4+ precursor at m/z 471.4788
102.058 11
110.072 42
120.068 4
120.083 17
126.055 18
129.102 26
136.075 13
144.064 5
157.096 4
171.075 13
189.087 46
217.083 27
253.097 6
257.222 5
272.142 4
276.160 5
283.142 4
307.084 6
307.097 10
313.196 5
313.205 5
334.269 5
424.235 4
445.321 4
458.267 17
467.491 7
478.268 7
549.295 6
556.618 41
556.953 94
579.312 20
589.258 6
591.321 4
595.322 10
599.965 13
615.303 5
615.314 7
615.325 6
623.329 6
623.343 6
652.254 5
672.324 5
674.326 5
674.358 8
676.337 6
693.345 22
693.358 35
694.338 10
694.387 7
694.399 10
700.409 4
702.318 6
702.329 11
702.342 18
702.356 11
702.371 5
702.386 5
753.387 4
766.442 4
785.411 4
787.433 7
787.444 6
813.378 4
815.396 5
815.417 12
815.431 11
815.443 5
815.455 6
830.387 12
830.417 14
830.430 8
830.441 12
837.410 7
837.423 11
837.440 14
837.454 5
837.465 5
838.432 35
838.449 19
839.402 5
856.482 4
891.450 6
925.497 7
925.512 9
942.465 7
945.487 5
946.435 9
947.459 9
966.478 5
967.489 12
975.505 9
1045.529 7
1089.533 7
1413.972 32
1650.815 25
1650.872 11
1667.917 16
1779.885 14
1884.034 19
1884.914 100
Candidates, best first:
1) SEGVRYFVDHNTRTTT (fairly high)
PTMs: none; Elemental formula: C80H123N25O28; Monoisotopic mass: 1881.8969 Da; Error: -5.8 ppm; Matched intensity: 22%; Protein: NEDD4-like E3 ubiquitin-protein ligase WWP2 (WWP2, O00308); Measured neutral mass: 1881.886 Da; Stretches of unproven order: S1-E2, G3-F7, V8-D9, R13-T15
Explained peaks:
y1 120.068
y4 478.268
y5 579.312
y6 693.358
y7 830.417
b2 217.083
b7 839.402
y1-H2O 102.058
y6-NH3 676.337
y7-NH3 813.378
b6-H2O 674.326
b12-H2O 2+ 694.338
a2 189.087
int(GVR) 313.196
immonium H 110.072
immonium F 120.083
immonium Y 136.075

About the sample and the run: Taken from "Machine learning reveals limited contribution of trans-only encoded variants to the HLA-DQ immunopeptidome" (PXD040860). Species: Homo sapiens. Sample details: run type: fraction series; strain: IHW09004; material: HLA-homozygous B lymphoblastoid cells; medium: RPMI with 15% fetal bovine serum and sodium pyruvate; extract: HLA-DQ-bound peptides (SPVL3 antibody affinity eluate); fraction: RP-HPLC fraction 18. Take into account that no protease digestion was applied to these peptides. What were the spectra measured on? TripleTOF 5600.